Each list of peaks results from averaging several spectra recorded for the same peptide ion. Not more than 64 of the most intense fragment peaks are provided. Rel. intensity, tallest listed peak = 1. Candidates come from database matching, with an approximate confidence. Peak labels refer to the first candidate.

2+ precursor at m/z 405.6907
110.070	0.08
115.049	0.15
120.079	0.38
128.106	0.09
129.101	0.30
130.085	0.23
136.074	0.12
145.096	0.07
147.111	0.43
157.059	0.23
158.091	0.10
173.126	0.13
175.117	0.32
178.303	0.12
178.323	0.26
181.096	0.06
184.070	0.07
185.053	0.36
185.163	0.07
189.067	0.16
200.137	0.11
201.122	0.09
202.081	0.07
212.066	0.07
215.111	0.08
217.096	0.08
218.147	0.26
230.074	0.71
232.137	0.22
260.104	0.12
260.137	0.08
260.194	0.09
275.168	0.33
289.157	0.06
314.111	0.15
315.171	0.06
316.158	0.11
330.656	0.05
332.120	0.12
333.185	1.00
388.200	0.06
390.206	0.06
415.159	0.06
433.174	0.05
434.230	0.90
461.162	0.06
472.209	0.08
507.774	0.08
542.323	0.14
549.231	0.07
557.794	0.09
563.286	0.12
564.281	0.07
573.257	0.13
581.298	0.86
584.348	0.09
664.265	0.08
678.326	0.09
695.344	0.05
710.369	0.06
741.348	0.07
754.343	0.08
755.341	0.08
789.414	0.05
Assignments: y3 = 333.185, y4 = 434.230, y5 = 581.298, b2 = 230.074, immonium F = 120.079, y1 = 175.117, y2 = 232.137, y5-H2O = 563.286, y3-NH3 = 316.158, y1-NH3 = 158.091, y2-NH3 = 215.111, y5-H2O+i = 564.281, a2 = 202.081, b2-H2O = 212.066, y3-H2O = 315.171, b4-NH3 = 461.162, y6 = 695.344
Proposed sequence: N[+0.9840]NFTTGR (85%); else NN[+0.9840]FTTGR (15%)
Elemental formula: C33H51N11O13 | Theoretical neutral mass: 809.3668 Da | Bonds covered: 6 of 6 | From protein: CTP synthase (pyrG, P0A7E5) | Taxon: Escherichia coli | Residues whose order the peaks leave open: none

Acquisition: The sample originates from Escherichia coli. Peptide fragmentation: HCD.